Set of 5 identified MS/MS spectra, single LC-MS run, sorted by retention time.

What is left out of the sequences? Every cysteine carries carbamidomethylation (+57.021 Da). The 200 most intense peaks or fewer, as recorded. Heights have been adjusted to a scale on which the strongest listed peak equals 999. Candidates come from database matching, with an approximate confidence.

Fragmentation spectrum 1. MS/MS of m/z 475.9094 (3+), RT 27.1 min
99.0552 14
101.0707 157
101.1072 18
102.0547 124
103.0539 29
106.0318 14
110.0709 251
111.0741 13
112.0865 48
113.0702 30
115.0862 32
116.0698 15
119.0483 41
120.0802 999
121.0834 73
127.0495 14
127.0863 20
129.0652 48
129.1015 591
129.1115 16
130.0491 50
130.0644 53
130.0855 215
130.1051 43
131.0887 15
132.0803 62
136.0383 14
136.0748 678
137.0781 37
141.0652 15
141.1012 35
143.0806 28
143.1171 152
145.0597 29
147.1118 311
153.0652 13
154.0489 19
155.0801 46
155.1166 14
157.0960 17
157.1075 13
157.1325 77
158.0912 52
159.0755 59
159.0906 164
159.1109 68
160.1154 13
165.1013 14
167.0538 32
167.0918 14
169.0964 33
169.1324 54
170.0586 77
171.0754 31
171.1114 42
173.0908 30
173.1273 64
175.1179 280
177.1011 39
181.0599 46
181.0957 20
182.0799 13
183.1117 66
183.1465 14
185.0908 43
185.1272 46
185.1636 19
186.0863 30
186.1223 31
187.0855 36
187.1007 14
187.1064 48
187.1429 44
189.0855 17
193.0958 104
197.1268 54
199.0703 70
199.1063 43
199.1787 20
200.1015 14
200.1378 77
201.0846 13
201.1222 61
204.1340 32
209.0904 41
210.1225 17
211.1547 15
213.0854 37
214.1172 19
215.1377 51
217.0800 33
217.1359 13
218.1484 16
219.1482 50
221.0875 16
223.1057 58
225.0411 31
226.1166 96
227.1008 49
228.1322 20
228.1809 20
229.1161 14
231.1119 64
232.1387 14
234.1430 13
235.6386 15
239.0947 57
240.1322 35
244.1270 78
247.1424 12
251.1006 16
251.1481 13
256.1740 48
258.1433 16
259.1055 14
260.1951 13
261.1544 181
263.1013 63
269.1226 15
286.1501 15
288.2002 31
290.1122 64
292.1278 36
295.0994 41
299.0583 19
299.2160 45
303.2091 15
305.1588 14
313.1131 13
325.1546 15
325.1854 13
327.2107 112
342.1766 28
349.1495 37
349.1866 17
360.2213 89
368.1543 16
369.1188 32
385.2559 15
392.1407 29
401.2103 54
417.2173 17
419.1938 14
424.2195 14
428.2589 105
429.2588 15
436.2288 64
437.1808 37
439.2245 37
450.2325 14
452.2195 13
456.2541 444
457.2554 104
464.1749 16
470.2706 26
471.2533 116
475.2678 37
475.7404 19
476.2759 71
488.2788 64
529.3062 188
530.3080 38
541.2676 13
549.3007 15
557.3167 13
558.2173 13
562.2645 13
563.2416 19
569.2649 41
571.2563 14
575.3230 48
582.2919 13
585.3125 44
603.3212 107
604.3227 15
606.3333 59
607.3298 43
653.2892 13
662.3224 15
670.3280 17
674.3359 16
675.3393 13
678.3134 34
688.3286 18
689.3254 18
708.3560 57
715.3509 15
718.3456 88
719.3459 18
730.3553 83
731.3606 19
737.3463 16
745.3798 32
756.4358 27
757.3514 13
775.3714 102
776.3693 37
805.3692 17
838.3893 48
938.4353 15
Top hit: RVAEFDGYQVNK
Probability correct: 99%
Fragment annotation:
147.1118,y1
261.1544,y2
360.2213,y3
488.2788,y4
708.3560,y6
256.1740,b2
327.2107,b3
456.2541,b4
603.3212,b5
718.3456,b6
775.3714,b7
938.4353,b8
129.1015,y1-H2O
130.0855,y1-NH3
244.1270,y2-NH3
470.2706,y4-H2O
471.2533,y4-NH3
805.3692,y7-H2O
120.0802,b2-NH3^2
439.2245,b4-NH3
585.3125,b5-H2O
757.3514,b7-H2O
129.1115,a1
228.1809,a2
299.2160,a3
428.2589,a4
575.3230,a5
143.1171,int(VA-CO)
171.1114,int(VA)
173.0908,int(AE-CO)
186.1223,int(VN-CO)
200.1378,int(QV-CO)
201.0846,int(AE)
214.1172,int(VN)
228.1322,int(QV)
263.1013,int(FD)
292.1278,int(YQ)
342.1766,int(QVN)
349.1495,int(GYQ)
392.1407,int(EFD)
464.1749,int(DGYQ)
101.0707,immonium Q
101.1072,immonium K
102.0547,immonium E
112.0865,immonium R-NH3
136.0748,immonium Y
131.0887,y1-NH3 M+1
137.0781,immonium Y M+1
429.2588,a4 M+1
457.2554,b4 M+1
604.3227,b5 M+1
719.3459,b6 M+1
776.3693,b7 M+1

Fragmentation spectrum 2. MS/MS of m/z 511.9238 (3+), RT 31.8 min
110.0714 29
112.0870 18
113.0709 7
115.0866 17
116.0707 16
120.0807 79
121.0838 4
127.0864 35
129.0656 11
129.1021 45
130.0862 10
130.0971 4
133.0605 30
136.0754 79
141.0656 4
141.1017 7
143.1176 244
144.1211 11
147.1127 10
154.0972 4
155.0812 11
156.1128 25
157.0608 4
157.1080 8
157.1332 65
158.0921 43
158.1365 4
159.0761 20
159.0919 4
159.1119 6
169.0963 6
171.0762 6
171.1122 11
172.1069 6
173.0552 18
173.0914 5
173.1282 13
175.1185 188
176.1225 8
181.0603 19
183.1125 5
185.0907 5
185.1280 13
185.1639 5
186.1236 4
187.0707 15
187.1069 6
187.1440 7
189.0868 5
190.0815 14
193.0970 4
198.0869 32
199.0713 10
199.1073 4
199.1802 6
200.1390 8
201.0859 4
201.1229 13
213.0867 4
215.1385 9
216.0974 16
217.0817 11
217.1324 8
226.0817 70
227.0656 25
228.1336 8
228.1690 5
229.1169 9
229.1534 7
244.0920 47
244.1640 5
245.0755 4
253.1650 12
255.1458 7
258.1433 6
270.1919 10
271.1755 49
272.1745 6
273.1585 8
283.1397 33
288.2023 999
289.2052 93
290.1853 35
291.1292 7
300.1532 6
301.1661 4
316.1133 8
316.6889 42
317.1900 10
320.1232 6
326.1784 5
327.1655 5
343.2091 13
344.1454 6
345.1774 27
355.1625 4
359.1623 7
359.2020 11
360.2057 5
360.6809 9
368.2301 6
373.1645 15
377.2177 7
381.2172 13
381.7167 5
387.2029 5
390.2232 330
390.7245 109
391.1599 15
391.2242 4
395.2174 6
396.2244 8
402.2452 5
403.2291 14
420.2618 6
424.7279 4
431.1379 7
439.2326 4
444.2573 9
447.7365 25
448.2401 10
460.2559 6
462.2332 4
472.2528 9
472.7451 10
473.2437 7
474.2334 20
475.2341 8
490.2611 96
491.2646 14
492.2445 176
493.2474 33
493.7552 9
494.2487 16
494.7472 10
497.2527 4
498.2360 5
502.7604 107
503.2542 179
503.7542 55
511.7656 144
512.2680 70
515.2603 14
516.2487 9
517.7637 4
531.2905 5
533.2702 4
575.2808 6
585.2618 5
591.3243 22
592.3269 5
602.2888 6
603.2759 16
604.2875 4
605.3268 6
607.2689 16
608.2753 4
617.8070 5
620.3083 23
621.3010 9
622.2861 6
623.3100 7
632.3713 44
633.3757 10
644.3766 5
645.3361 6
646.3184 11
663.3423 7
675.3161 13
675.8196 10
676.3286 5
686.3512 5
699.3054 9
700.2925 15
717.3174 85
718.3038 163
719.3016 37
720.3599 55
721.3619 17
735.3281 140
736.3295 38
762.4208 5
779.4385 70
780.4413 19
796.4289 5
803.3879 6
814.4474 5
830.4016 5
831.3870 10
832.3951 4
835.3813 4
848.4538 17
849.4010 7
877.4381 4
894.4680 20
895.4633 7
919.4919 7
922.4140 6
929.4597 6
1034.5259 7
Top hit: AIDAEDAKEFTPAR
Probability correct: 90%
Fragment annotation:
175.1185,y1
343.2091,y3
172.1069,y3^2
444.2573,y4
591.3243,y5
720.3599,y6
360.6809,y6^2
848.4538,y7
424.7279,y7^2
919.4919,y8
460.2559,y8^2
1034.5259,y9
517.7637,y9^2
617.8070,y11^2
675.3161,y12^2
185.1280,b2
300.1532,b3
157.1080,y1-H2O
158.0921,y1-NH3
326.1784,y3-NH3
157.1332,a2
112.0870,immonium R-NH3
120.0807,immonium F
121.0838,immonium F M+1
158.1365,a2 M+1
176.1225,y1 M+1
592.3269,y5 M+1
675.8196,y12^2 M+1
721.3619,y6 M+1

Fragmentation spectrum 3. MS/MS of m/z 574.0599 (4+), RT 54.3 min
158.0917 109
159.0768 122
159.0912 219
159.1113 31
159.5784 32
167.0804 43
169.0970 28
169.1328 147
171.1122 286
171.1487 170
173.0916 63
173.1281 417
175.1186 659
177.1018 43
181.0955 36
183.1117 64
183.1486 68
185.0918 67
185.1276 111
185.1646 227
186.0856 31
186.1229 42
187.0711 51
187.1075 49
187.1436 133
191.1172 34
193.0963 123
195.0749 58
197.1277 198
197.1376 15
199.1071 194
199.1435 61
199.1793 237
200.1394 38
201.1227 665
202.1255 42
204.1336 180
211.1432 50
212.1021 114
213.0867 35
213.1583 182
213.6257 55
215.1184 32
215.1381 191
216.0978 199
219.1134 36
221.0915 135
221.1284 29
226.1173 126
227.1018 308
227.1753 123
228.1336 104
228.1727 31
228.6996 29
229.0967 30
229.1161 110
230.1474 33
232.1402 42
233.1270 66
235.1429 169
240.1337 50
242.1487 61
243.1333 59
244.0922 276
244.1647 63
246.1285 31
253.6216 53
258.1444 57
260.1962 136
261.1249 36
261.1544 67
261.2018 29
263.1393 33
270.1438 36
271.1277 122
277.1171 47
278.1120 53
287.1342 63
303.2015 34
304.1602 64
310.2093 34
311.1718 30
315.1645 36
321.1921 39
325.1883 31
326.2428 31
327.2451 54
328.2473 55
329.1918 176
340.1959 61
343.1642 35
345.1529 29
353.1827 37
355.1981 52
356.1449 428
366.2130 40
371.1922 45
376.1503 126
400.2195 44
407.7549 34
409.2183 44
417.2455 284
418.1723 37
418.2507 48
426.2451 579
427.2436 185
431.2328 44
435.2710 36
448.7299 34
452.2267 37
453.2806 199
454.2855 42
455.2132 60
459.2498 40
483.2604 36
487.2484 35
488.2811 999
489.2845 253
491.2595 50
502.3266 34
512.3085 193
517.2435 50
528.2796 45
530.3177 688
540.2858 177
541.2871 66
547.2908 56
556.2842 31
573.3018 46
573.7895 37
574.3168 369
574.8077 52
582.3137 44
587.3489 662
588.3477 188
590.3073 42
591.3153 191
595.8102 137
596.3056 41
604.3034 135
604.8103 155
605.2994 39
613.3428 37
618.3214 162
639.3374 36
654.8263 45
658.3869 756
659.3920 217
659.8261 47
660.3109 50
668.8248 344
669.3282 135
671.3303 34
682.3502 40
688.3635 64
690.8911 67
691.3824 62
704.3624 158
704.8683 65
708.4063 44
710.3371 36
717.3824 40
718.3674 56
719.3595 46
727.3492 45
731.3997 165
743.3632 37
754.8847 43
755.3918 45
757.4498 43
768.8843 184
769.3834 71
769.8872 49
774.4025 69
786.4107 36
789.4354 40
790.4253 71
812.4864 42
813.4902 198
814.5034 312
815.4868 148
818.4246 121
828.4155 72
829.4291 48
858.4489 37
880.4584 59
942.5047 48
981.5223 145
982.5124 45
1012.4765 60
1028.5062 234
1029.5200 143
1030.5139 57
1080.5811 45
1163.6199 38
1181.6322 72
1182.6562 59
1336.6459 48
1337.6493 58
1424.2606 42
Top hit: VTPEKGFHIATPEEVAVALER
Probability correct: 99%
Fragment annotation:
175.1186,y1
304.1602,y2
417.2455,y3
488.2811,y4
587.3489,y5
658.3869,y6
757.4498,y7
201.1227,b2
448.7299,b8^2
1080.5811,b10
1181.6322,b11
591.3153,b11^2
704.3624,b13^2
768.8843,b14^2
818.4246,b15^2
158.0917,y1-NH3
287.1342,y2-NH3
400.2195,y3-NH3
183.1117,b2-H2O
1163.6199,b11-H2O
582.3137,b11-H2O^2
173.1281,a2
242.1487,int(AVA)
270.1438,int(ATP)
315.1645,int(EKG)
355.1981,int(PEK)
356.1449,int(PEE)
455.2132,int(PEEV)
202.1255,b2 M+1
418.2507,y3 M+1
489.2845,y4 M+1
588.3477,y5 M+1
659.3920,y6 M+1
704.8683,b13^2 M+1
769.3834,b14^2 M+1
769.8872,b14^2 M+2

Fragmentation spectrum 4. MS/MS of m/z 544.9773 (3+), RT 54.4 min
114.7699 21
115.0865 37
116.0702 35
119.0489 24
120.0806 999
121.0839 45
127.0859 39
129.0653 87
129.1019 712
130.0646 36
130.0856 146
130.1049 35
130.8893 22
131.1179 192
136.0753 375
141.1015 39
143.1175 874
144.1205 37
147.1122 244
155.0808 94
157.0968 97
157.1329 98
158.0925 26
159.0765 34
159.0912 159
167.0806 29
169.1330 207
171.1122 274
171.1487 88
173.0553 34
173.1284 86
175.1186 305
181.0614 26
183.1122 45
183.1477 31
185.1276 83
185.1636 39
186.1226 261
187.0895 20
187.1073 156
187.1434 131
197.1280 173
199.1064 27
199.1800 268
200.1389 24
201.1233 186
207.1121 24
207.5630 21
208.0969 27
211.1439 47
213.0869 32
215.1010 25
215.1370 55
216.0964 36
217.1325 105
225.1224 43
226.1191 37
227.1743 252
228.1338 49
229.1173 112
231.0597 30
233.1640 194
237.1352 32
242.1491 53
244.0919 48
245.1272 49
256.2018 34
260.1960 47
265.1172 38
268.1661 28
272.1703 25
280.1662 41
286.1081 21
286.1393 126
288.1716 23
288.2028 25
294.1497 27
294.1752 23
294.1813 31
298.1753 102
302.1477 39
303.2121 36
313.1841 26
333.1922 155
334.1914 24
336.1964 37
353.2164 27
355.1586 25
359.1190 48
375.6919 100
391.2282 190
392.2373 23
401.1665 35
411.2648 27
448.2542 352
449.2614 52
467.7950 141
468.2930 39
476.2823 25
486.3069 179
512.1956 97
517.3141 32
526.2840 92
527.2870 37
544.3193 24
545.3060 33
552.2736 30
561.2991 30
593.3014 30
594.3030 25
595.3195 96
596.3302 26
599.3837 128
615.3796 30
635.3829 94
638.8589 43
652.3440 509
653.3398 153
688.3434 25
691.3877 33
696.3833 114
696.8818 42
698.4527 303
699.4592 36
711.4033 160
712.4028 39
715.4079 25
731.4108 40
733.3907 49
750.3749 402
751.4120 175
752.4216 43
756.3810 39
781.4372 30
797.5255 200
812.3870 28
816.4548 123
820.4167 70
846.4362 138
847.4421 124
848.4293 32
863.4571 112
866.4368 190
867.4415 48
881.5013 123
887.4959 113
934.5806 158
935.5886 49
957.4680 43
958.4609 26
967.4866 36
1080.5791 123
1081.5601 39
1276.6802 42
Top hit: AGLDDQVHVVIPTLR
Probability correct: 90%
Fragment annotation:
175.1186,y1
288.2028,y2
486.3069,y4
599.3837,y5
698.4527,y6
797.5255,y7
934.5806,y8
467.7950,y8^2
696.3833,y12^2
781.4372,y14^2
129.0653,b2
242.1491,b3
158.0925,y1-NH3
186.1226,y3-H2O^2
468.2930,y4-H2O
696.8818,y12^2 M+1
699.4592,y6 M+1
935.5886,y8 M+1
Probably co-isolated: AVGKPVTLDVGFGPFK/3 at m/z 544.64, with y1 147.1122, b2 171.1122, b3 228.1338, y2 294.1813, y4 448.2542, y5 595.3195, y6 652.3440, y7 751.4120, y8 866.4368, b9 881.5013

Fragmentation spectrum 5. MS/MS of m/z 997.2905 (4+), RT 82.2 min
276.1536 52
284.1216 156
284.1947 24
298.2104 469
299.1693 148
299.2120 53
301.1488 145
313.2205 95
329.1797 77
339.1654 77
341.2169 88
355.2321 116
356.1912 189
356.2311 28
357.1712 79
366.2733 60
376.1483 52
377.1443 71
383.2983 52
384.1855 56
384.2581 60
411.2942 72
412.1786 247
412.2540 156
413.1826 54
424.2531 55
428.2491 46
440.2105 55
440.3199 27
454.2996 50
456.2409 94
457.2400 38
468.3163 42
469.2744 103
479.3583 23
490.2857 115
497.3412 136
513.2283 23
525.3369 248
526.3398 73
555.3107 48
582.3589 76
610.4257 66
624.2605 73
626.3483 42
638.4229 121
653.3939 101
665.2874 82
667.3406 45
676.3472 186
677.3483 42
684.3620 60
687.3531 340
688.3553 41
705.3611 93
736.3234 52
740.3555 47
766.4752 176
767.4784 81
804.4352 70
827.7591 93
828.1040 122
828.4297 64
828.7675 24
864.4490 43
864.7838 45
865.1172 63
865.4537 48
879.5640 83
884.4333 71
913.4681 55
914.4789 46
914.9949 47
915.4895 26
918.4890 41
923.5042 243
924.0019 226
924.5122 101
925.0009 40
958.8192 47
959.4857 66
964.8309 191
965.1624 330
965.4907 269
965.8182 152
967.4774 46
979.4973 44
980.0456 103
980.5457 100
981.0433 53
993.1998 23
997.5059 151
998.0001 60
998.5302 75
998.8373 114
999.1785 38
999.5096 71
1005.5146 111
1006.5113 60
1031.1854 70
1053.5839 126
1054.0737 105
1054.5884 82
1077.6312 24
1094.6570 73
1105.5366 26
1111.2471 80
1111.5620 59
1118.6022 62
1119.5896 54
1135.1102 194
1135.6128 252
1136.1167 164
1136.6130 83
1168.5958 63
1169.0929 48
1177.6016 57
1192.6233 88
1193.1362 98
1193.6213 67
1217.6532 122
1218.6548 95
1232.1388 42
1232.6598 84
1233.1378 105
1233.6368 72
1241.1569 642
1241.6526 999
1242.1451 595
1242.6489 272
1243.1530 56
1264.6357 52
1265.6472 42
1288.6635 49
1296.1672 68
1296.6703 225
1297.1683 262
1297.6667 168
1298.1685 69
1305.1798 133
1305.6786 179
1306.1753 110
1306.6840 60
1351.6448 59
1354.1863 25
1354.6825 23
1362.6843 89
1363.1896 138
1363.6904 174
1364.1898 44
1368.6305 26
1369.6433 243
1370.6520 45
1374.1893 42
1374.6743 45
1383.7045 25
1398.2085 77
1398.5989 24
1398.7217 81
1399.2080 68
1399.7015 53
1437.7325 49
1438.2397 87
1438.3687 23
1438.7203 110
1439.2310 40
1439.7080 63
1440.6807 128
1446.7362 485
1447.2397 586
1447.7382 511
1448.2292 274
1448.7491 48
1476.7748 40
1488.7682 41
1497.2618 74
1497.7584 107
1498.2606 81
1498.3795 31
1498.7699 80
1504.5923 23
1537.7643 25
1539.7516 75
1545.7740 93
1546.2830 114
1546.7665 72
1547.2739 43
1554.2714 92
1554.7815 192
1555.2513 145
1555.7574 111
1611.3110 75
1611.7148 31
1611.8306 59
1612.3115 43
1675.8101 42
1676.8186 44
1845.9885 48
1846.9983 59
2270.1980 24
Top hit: IALLGGIQINTPADQPDYFLPLRFDVLSNKGETIEK
Probability correct: 99%
Fragment annotation:
276.1536,y2
490.2857,y4
676.3472,y6
804.4352,y7
918.4890,y8
1005.5146,y9
1118.6022,y10
1217.6532,y11
1845.9885,y16
923.5042,y16^2
980.0456,y17^2
1053.5839,y18^2
1135.1102,y19^2
1192.6233,y20^2
1241.1569,y21^2
827.7591,y21^3
1305.1798,y22^2
1362.6843,y23^2
1398.2085,y24^2
1446.7362,y25^2
964.8309,y25^3
1497.2618,y26^2
1554.2714,y27^2
298.2104,b3
411.2942,b4
468.3163,b5
525.3369,b6
638.4229,b7
766.4752,b8
879.5640,b9
1094.6570,b11
914.9949,y16-NH3^2
1232.1388,y21-H2O^2
1296.1672,y22-H2O^2
1296.6703,y22-NH3^2
1354.1863,y23-NH3^2
1437.7325,y25-H2O^2
1545.7740,y27-NH3^2
1077.6312,b11-NH3
383.2983,a4
440.3199,a5
497.3412,a6
610.4257,a7
284.1216,int(PAD)
284.1947,int(LLG)
299.1693,int(GIQ)
329.1797,int(INT)
341.2169,int(LLGG)
355.2321,int(IQI)
356.1912,int(QIN)
376.1483,int(PDY)
384.1855,int(NTPA)
412.1786,int(PADQ)
412.2540,int(GIQI)
457.2400,int(QINT)
469.2744,int(IQIN)
624.2605,int(PADQPD)
299.2120,b3 M+1
413.1826,int(PADQ) M+1
526.3398,b6 M+1
677.3483,y6 M+1
767.4784,b8 M+1
915.4895,y16-NH3^2 M+1
924.0019,y16^2 M+1
965.1624,y25^3 M+1
965.4907,y25^3 M+2
965.8182,y25^3 M+3
980.5457,y17^2 M+1
981.0433,y17^2 M+2
1006.5113,y9 M+1
1135.6128,y19^2 M+1
1136.1167,y19^2 M+2
1136.6130,y19^2 M+3
1218.6548,y11 M+1
1241.6526,y21^2 M+1
1242.1451,y21^2 M+2
1242.6489,y21^2 M+3
1297.1683,y22-NH3^2 M+1
1297.6667,y22-NH3^2 M+2
1298.1685,y22-NH3^2 M+3
1305.6786,y22^2 M+1
1306.1753,y22^2 M+2
1306.6840,y22^2 M+3
1354.6825,y23-NH3^2 M+1
1363.1896,y23^2 M+1
1363.6904,y23^2 M+2
1364.1898,y23^2 M+3
1398.7217,y24^2 M+1
1438.2397,y25-H2O^2 M+1
1447.2397,y25^2 M+1
1447.7382,y25^2 M+2
1448.2292,y25^2 M+3
1497.7584,y26^2 M+1
1498.2606,y26^2 M+2
1498.7699,y26^2 M+3
1546.2830,y27-NH3^2 M+1
1554.7815,y27^2 M+1
1846.9983,y16 M+1

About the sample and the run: Organism(s): Phaeodactylum tricornutum. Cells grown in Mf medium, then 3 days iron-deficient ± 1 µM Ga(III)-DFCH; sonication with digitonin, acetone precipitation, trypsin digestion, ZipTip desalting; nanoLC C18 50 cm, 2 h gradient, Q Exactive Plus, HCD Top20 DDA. Experimental condition: material: cells. Cleaved with trypsin. The experiment used Q Exactive Plus as its mass spectrometer.